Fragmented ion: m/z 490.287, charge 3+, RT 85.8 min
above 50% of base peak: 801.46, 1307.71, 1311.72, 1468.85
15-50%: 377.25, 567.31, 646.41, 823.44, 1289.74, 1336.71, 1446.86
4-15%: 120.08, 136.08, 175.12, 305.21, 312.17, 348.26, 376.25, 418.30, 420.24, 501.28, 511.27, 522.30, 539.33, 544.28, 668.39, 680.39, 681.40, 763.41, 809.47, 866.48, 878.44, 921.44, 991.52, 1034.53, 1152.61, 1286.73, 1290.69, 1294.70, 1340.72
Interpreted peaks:
- y_1 +R, 175.12
- y_5, 539.33
- y_7 +YV, 801.46
- b_1 +(tmtpro)-L, 418.30
- b_3 +LD(na), 668.39
- y_3-NH3, 312.17
- y_5-NH3, 522.30
- y_8-NH3, 921.44
- y_9-NH3, 1034.53
- precursor, 1468.85
- Imm-Y, 136.08
- intact tag, 305.21
Likeliest peptide: (tmtpro)-LLDYVPIGPR and a sodium ion in place of a proton (+21.982 Da), position not fixed by the fragments, 0.40
Measured neutral mass: 1467.839 Da

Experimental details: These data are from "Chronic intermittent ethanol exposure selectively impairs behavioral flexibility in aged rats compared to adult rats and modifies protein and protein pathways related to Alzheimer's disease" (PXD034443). Sample from Rattus norvegicus. Sample conditions: material: hippocampus; time: aged (70 weeks old at start); tmt mix: ethanol gavage and water gavage rats; fraction: 15. Proteolysis was carried out with trypsin. The mass spectrometer used for acquisition was Q Exactive HF.